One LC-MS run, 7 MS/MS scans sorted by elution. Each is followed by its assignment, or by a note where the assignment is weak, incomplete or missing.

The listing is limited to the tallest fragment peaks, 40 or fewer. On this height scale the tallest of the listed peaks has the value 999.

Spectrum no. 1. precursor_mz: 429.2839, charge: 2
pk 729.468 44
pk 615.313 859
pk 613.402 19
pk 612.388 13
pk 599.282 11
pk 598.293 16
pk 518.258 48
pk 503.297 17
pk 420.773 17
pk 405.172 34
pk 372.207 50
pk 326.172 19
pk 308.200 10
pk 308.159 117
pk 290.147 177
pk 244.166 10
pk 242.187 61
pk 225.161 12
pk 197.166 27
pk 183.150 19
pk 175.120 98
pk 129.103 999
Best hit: KLIQTVR
Est. probability: 90%
Fragment ions: 175.120 y1, 225.161 b2-NH3, 242.187 b2, 420.773 prec-NH3++, 503.297 y4, 729.468 y6

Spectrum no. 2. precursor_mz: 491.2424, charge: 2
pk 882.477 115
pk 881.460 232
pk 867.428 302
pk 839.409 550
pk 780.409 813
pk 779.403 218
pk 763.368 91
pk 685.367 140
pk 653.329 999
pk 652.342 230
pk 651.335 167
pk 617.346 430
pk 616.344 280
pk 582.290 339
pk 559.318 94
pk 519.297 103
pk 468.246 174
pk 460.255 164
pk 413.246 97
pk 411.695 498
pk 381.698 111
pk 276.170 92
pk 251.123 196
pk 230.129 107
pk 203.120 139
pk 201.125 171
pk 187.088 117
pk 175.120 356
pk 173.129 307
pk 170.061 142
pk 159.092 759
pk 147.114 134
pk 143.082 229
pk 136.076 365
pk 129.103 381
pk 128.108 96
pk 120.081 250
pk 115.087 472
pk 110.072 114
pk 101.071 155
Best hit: AAWANTGYK
Est. probability: 90%
Fragment ions: 115.087 a2, 129.103 y1-H2O, 136.076 Y immonium, 143.082 b2, 147.114 y1, 159.092 W immonium, 411.695 y7-NH3++, 468.246 y4, 582.290 y5, 653.329 y6, 839.409 y7

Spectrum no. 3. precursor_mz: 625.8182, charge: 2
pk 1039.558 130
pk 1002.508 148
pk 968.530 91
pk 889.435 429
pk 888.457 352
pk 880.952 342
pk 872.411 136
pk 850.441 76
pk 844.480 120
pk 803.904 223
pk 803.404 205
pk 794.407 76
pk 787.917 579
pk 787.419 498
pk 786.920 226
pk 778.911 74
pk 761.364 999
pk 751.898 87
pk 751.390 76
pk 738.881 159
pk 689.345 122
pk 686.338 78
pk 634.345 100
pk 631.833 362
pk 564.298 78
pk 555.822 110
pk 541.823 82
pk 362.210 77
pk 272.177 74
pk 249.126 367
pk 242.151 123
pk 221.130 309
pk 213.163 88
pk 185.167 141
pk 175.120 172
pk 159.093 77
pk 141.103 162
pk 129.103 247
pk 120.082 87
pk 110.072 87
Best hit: TFIQPTQEMR
Est. probability: 90%
Fragment ions: 120.082 F immonium, 175.120 y1, 221.130 a2, 249.126 b2, 362.210 b3, 761.364 y6, 872.411 y7-NH3, 889.435 y7, 1002.508 y8

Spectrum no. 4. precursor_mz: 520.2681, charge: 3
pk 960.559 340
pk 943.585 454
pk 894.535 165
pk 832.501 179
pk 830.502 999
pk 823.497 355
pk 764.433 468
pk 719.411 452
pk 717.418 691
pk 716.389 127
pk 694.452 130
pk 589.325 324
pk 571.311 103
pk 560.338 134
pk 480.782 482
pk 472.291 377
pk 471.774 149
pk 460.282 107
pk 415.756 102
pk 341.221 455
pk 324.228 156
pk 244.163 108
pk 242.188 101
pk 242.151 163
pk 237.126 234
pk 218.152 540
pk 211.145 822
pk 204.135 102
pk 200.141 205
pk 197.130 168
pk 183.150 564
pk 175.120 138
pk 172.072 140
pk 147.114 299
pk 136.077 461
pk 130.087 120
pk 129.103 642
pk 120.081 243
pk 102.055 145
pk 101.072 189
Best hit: NGYTYPVGFDLKGK
Est. probability: 90%
Fragment ions: 120.081 F immonium, 129.103 y1-H2O, 130.087 y1-NH3, 136.077 Y immonium, 147.114 y1, 172.072 b2, 204.135 y2, 471.774 y9-H2O++, 480.782 y9++, 560.338 y5, 764.433 y7, 960.559 y9

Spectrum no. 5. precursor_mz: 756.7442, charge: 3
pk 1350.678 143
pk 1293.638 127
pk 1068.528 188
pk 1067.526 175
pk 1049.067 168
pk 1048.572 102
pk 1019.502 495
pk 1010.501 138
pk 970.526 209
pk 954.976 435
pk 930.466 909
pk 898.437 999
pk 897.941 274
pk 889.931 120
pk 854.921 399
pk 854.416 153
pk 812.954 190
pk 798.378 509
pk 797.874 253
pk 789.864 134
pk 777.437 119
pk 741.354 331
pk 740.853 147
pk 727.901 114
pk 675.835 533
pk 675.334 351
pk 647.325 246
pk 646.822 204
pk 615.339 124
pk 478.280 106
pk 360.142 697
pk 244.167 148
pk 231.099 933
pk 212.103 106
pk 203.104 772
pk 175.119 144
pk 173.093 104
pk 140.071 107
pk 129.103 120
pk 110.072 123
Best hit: ATGVDSLAVAIGTAHGRYQGVPK
Est. probability: 90%
Fragment ions: 110.072 H immonium, 129.103 y1-H2O, 173.093 b2, 212.103 b3-H2O, 244.167 y2, 727.901 y14++, 777.437 y15++, 812.954 y16++, 970.526 y19++, 1048.572 y21++, 1049.067 y21++ isotope
Probable co-eluting peptide: TEELSLNMGPQHPSMHGVFR (3+), giving 175.119 y1, 231.099 b2, 360.142 b3, 478.280 y4, 615.339 y5, 930.466 y8, 1067.526 y9

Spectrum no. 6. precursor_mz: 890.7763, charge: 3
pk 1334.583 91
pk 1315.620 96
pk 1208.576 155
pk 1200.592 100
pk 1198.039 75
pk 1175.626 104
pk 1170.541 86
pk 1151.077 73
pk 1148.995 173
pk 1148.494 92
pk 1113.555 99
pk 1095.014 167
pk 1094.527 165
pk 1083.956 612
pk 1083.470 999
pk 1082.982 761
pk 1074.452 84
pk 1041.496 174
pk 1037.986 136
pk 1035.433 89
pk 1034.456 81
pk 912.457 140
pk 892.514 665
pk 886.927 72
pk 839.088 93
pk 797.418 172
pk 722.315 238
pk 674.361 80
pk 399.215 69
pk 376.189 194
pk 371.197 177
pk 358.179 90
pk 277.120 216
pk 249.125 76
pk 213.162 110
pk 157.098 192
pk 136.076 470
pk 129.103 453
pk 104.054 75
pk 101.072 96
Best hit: GVVDILTDKAYYYEENGSGKYTGK
Est. probability: 60%
Fragment ions: 129.103 a2, 136.076 Y immonium, 157.098 b2, 371.197 b4, 399.215 y8++, 797.418 y8, 1037.986 b19++, 1175.626 b11

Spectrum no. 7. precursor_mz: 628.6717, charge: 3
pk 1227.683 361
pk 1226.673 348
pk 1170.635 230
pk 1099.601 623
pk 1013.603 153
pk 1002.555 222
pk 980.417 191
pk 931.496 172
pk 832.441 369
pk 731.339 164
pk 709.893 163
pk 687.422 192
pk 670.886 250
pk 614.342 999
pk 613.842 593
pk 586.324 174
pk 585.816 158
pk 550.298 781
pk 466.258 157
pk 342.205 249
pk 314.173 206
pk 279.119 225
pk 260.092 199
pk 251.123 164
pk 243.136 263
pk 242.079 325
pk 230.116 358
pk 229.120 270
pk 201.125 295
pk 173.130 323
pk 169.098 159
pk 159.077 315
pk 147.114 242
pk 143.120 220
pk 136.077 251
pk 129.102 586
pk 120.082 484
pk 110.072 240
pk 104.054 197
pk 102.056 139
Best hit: DSGIDILAPAVGSAHGLYK
Est. probability: 90%
Fragment ions: 110.072 H immonium, 129.102 y1-H2O, 136.077 Y immonium, 147.114 y1, 242.079 b3-H2O, 260.092 b3, 342.205 internal IDI, 466.258 y9++, 550.298 y11++, 585.816 y12++, 832.441 y8, 931.496 y9, 1002.555 y10, 1099.601 y11, 1170.635 y12

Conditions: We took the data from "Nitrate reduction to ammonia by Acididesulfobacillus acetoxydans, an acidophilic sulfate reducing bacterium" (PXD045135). Taxonomy: Acididesulfobacillus acetoxydans. Sample conditions: strain: DSM 29876; material: cells; medium: anoxic basal medium with glycerol and yeast extract; time: mid-exponential phase; treatment: nitrate as electron acceptor (20 mM nitrate). Proteolysis: trypsin. Which instrument and fragmentation? Orbitrap Exploris 480 and HCD.